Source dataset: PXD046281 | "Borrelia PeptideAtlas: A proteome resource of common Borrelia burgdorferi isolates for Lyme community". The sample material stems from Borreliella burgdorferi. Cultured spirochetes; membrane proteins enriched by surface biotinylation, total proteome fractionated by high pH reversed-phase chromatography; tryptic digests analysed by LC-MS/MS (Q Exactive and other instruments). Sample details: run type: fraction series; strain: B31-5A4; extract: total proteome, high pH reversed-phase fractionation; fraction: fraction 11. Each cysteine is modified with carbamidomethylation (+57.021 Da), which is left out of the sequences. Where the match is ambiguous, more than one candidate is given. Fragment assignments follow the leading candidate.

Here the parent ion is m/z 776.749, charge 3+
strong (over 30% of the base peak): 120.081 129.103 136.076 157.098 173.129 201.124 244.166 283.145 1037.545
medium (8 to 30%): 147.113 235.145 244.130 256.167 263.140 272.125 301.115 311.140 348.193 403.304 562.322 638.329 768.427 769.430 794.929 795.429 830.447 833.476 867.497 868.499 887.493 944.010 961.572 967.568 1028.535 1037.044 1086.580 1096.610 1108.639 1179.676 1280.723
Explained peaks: none made
Proposed peptide: none found